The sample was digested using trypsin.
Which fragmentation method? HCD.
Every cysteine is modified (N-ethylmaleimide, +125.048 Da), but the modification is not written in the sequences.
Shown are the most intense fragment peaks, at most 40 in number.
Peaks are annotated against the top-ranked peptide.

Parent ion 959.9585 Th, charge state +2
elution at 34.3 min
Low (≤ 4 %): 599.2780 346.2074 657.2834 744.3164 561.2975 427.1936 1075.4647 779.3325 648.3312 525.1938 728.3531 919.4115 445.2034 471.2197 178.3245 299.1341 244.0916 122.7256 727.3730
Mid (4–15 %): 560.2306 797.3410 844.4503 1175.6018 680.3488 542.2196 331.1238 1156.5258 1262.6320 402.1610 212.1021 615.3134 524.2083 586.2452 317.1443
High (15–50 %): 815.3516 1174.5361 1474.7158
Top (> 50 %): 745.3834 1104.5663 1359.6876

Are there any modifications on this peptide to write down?
No.

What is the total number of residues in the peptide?
Residue count: 19.

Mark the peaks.
  745.3834 y7+
  1104.5663 y10+
  1359.6876 y13+
  815.3516 b9+
  1174.5361 b12+
  1474.7158 y14+
  560.2306 b6+
  797.3410 b9-H2O+
  844.4503 y8+
  1175.6018 y11+
  680.3488 y13++
  542.2196 b6-H2O+
  331.1238 internal SQD
  1156.5258 b12-H2O+
  1262.6320 y12+
  402.1610 internal ASQD
  212.1021 b3-H2O+
  615.3134 internal PSAPYV
  317.1443 b4+
  599.2780 internal PSSQAQ
  346.2074 y3+
  657.2834 b7+
  744.3164 b8+
  561.2975 y5+
  427.1936 b5-H2O+
  1075.4647 b11+
  648.3312 y6+
  728.3531 y7-NH3+
  445.2034 b5+
  471.2197 internal PSSQA
  299.1341 b4-H2O+
  244.0916 internal QD
  727.3730 y7-H2O+

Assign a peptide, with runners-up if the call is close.
GTASQDPSAPYVPSSQAQK
Confidence in the match: 0.99
Next best: -

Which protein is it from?
Two-component response regulator (Rt10032_c16g5746, A0A511KMX2, Rhodotorula toruloides), residues 329 to 347 (other genes whose proteins hold it: 2).